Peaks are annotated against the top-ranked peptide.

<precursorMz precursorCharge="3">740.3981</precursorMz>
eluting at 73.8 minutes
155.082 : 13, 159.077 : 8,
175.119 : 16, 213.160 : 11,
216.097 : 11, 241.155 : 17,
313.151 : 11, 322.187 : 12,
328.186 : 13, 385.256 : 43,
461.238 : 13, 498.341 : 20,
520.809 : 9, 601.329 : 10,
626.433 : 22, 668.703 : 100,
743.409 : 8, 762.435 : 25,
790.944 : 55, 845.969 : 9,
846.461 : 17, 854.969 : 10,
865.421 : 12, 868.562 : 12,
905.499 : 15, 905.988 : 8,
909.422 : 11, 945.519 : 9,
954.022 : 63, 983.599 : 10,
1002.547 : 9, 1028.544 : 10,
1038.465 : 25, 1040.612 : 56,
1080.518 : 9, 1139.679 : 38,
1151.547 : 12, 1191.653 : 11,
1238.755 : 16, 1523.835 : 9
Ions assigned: y1 (175.119), y3 (385.256), y4 (498.341), y5 (626.433), y7 (868.562), y8 (983.599), y9 (1040.612), y9^2+ (520.809), y10 (1139.679), y11 (1238.755), y14^2+ (762.435), y15^2+ (790.944), y16^2+ (854.969), y17^2+ (905.499), y18^2+ (954.022), y19^2+ (1002.547), y19^3+ (668.703), b2 (159.077), b3 (216.097), b4 (313.151), b12 (1080.518), y16-18^2+ (845.969), y16-17^2+ (846.461), y18-17^2+ (945.519), internal GP (155.082)
Candidate: TGGPPTQGPGMVVGDELKIPIR
Certainty: almost certain
Other contenders: none
Modified residues: none
Elemental formula: C97H163N27O30S
Theoretical neutral mass: 2218.1780 Da
Mass error: -2.5 ppm
Share of listed intensity explained: 77%
Protein match: Protein transport protein Sec23B (SEC23B, Q15437)
Location: 292-313
Species: Homo sapiens
Residues whose order the peaks leave open: T1-G2, P9-M11, E16-L17, P20-I21

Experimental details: The sample is from Homo sapiens. Experimental condition: material: lung tissue; clinical group: lung adenocarcinoma tumor; method: nanoLC-MS/MS, Q Exactive Plus, data-dependent, label-free. Note that fragmentation was by HCD.